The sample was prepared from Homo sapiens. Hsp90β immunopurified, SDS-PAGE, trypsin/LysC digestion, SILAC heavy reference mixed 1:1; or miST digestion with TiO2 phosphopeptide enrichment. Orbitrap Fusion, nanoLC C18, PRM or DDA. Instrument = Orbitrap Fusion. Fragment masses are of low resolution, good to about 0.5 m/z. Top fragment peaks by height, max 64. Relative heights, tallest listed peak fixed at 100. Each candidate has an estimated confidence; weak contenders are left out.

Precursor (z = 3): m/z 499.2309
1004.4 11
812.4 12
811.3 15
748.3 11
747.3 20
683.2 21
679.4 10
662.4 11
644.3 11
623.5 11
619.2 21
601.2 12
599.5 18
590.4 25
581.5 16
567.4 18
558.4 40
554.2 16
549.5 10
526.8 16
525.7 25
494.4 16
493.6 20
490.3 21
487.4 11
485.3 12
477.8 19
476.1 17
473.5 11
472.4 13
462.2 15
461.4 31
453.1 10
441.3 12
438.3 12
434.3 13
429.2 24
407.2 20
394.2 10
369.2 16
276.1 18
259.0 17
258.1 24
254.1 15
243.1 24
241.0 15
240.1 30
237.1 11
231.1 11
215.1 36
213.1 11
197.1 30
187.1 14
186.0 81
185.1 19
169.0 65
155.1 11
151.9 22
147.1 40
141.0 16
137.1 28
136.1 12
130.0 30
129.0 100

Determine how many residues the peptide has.
Residues: 12.

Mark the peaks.
mz,ion
129.0,y1-H2O
186.0,b2
169.0,b2-NH3
147.1,y1
461.4,y7-H2O²⁺
258.1,y2-H2O
683.2,y5
407.2,y3 or b7²⁺
276.1,y2
599.5,y9²⁺
554.2,y4
811.3,y6

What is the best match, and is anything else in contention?
GQIEEQKEM(ox)MEK, probability 90% / GQIEEQKEMM(ox)EK, probability 10%
The doubt is over which residue is modified.

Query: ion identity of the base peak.
m/z 129.0 corresponds to y1-H2O, i.e. the last residue (K), charge 1+ after loss of water.

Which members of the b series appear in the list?
b2.

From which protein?
Pre-mRNA-processing factor 6 (PRPF6, O94906), residues 716 to 727.

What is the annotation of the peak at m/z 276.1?
Ion: y2. m/z: 276.1. Corresponds to the last 2 residues (EK), charge 1+.